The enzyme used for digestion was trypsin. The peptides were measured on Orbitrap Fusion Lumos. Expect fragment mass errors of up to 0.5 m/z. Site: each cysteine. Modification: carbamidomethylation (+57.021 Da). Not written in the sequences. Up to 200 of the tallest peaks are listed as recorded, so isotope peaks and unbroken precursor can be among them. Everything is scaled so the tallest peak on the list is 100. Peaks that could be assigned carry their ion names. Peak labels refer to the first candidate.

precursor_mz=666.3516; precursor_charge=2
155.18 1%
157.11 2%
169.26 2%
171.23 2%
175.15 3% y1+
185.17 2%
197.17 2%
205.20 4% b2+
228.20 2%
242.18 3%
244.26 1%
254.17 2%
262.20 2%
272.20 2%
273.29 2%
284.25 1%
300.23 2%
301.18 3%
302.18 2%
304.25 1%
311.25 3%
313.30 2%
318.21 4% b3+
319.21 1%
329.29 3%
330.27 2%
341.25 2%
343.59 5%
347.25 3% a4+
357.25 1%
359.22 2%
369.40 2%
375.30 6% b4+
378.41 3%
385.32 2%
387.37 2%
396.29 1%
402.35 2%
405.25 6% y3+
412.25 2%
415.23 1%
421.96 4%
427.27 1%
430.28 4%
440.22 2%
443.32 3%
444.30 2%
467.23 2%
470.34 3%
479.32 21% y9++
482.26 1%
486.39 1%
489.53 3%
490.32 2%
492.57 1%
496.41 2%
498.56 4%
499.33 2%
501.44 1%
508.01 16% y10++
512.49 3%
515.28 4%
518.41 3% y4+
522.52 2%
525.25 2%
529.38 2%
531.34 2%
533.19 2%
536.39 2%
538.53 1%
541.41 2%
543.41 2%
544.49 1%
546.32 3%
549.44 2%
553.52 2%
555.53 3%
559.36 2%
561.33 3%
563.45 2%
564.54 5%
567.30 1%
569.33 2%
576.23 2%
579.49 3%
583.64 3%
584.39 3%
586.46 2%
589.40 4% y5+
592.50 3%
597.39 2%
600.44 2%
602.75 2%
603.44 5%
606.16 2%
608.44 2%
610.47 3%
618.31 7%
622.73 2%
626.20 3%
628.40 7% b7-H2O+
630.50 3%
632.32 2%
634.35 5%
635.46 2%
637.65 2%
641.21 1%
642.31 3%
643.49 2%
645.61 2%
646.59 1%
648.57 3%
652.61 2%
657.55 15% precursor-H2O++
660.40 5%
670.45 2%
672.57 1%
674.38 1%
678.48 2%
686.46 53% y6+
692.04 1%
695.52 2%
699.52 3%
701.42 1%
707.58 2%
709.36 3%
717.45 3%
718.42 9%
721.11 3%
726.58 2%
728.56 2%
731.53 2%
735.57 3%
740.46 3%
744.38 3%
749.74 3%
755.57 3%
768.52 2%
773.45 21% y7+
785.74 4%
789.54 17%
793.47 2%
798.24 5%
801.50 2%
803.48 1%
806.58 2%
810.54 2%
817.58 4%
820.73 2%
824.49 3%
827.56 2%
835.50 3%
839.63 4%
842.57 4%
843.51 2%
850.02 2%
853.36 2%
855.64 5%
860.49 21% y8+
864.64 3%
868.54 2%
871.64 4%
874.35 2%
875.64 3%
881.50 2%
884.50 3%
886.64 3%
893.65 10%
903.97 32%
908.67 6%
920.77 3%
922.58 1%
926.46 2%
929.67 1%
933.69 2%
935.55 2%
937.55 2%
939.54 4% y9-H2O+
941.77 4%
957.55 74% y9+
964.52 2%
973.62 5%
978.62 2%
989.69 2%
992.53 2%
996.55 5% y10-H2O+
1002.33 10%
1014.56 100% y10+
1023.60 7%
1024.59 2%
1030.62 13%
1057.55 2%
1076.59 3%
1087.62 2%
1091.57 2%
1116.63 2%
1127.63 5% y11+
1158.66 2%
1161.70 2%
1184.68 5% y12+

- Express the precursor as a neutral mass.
  The value is 1330.689 Da, the product of (m/z − 1.00728) and 2.

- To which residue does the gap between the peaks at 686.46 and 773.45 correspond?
  The gap is 86.99, which matches serine (S), residue mass 87.03.

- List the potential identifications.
    FGIGPSSPAITER (confidence 0.99)

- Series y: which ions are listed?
  y1, y3, y4, y5, y6, y7, y8, y9, y10, y11 and y12.

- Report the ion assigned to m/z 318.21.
  m/z 318.21: b3+, the first 3 residues (FGI), charge 1+.

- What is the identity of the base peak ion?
  You are looking at y10+ at m/z 1014.56, which corresponds to the last 10 residues (GPSSPAITER), charge 1+.